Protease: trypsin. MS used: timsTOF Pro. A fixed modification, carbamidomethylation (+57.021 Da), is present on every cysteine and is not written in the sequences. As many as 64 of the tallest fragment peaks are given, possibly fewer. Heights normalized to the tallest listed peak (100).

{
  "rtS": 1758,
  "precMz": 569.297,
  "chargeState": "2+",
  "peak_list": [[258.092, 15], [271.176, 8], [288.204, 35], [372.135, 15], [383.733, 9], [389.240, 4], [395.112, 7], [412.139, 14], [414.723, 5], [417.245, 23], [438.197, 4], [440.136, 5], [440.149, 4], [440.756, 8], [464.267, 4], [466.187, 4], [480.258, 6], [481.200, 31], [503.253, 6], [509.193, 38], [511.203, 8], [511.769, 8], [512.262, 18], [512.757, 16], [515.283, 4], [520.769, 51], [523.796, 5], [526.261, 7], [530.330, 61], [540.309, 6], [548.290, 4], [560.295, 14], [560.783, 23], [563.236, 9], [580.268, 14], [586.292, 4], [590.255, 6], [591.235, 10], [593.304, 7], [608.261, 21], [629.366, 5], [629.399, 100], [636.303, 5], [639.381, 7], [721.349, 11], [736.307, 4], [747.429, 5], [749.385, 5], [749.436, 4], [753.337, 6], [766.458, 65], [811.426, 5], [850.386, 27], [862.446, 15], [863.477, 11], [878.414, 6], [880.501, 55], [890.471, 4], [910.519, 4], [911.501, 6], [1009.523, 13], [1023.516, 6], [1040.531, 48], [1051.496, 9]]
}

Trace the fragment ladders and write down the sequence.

Since the precursor at m/z 569.297 has charge 2+, its neutral mass is 1136.579 Da.

y-ion ladder, read starting at the C-terminus, from H2O plus a proton (19.018):
y2 288.204: +269.186 = a gap consistent with L/I + R
y3 417.245: +129.041 = E
y4 530.330: +113.085 = L/I
y5 629.399: +99.069 = V
y6 766.458: +137.059 = H
y7 880.501: +114.043 = N
y8 1040.531: +160.030 = C(+57.02)
Delta (MH+ - last y): 97.06 = P

From a start of one proton (1.007), the b ions read from the N-terminal end:
b2 258.092: +257.085 = a gap consistent with C(+57.02) + P, or E + Q
b3 372.135: +114.043 = N
b4 509.193: +137.058 = H
b5 608.261: +99.068 = V
b6 721.349: +113.088 = L/I
b7 850.386: +129.037 = E
What is left from the last b ion to MH+ less water: 269.19 = a gap consistent with L/I + R

Result: PCNHVLE(269.186 Da), incomplete where a mass is shown. L = Leu or Ile.

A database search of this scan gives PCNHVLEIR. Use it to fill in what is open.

IR weighs 269.185, for the gap of 269.186.
Total: 1136.576 Da calculated, 1136.579 Da from the precursor.

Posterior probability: 0.99
Fragment annotation: y2 = 288.204, y3 = 417.245, y4 = 530.330, y5 = 629.399, y6 = 766.458, y6^2 = 383.733, y7 = 880.501, y7^2 = 440.756, y8 = 1040.531, y8^2 = 520.769, b2 = 258.092, b3 = 372.135, b4 = 509.193, b5 = 608.261, b6 = 721.349, b7 = 850.386, y2-NH3 = 271.176, y6-NH3 = 749.436, y7-NH3 = 863.477, y8-H2O^2 = 511.769, b5-H2O = 590.255, b5-NH3 = 591.235, a4 = 481.200, a5 = 580.268, p-H2O^2 = 560.295, p-NH3^2 = 560.783, internal CNH = 412.139